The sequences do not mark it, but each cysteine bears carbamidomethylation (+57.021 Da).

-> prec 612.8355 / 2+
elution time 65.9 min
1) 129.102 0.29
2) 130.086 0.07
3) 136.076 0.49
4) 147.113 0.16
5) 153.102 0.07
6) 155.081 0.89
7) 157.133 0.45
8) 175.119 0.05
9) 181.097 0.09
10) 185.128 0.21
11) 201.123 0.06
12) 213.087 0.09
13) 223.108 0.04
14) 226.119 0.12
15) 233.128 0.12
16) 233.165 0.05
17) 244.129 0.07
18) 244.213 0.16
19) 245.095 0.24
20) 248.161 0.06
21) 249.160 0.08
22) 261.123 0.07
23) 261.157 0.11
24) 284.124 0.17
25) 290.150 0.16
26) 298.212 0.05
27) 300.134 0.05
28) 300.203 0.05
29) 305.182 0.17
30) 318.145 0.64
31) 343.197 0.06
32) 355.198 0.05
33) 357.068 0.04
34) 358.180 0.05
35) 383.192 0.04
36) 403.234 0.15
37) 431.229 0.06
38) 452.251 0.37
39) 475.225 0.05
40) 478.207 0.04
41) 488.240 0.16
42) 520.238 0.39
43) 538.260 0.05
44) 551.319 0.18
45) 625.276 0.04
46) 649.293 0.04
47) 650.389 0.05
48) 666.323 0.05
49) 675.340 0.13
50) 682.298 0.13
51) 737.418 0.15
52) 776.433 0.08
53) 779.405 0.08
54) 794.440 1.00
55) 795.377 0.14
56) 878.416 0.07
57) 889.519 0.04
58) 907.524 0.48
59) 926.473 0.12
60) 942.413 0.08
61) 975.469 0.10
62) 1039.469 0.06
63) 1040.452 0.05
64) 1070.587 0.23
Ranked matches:
#1 GPYLGSVVFGTK, 0.99
Molecular formula: C58H89N13O16; Calculated monoisotopic mass: 1223.6550 Da; Bonds covered: 10 of 11; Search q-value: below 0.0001; Protein match: Coatomer alpha subunit, putative (EHI_088090, A0A8U0WPY0); Residues: 438-449; Observed mass: 1223.656 Da
Assignments:
1) 129.102 0.29 y(1)-H2O+
2) 130.086 0.07 y(1)-NH3+
3) 136.076 0.49 Imm-Y
4) 147.113 0.16 y(1)+
5) 153.102 0.07 ?
6) 155.081 0.89 b(2)+
7) 157.133 0.45 ?
8) 175.119 0.05 ?
9) 181.097 0.09 ?
10) 185.128 0.21 ?
11) 201.123 0.06 ?
12) 213.087 0.09 ?
13) 223.108 0.04 ?
14) 226.119 0.12 internal GSV-H2O
15) 233.128 0.12 internal PY-CO
16) 233.165 0.05 ?
17) 244.129 0.07 internal GSV
18) 244.213 0.16 ?
19) 245.095 0.24 ?
20) 248.161 0.06 y(2)+
21) 249.160 0.08 ?
22) 261.123 0.07 internal PY
23) 261.157 0.11 ?
24) 284.124 0.17 ?
25) 290.150 0.16 a(3)+
26) 298.212 0.05 ?
27) 300.134 0.05 b(3)-H2O+
28) 300.203 0.05 ?
29) 305.182 0.17 y(3)+
30) 318.145 0.64 b(3)+
31) 343.197 0.06 internal GSVV
32) 355.198 0.05 ?
33) 357.068 0.04 ?
34) 358.180 0.05 ?
35) 383.192 0.04 ?
36) 403.234 0.15 a(4)+
37) 431.229 0.06 b(4)+
38) 452.251 0.37 y(4)+
39) 475.225 0.05 ?
40) 478.207 0.04 ?
41) 488.240 0.16 ?
42) 520.238 0.39 ?
43) 538.260 0.05 ?
44) 551.319 0.18 y(5)+
45) 625.276 0.04 ?
46) 649.293 0.04 ?
47) 650.389 0.05 y(6)+
48) 666.323 0.05 ?
49) 675.340 0.13 ?
50) 682.298 0.13 ?
51) 737.418 0.15 y(7)+
52) 776.433 0.08 y(8)-H2O+
53) 779.405 0.08 ?
54) 794.440 1.00 y(8)+
55) 795.377 0.14 ?
56) 878.416 0.07 ?
57) 889.519 0.04 y(9)-H2O+
58) 907.524 0.48 y(9)+
59) 926.473 0.12 ?
60) 942.413 0.08 ?
61) 975.469 0.10 ?
62) 1039.469 0.06 ?
63) 1040.452 0.05 ?
64) 1070.587 0.23 y(10)+

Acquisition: Organism: Entamoeba histolytica HM-1:IMSS. Conditions of this sample: strain: HM-1:IMSS; material: trophozoites; genotype: HA-EhRacM overexpression; treatment: DSP crosslinking; medium: BIS medium; extract: anti-HA co-immunoprecipitation eluate. Proteolytic enzyme: trypsin. Source instrument: Orbitrap Fusion Lumos.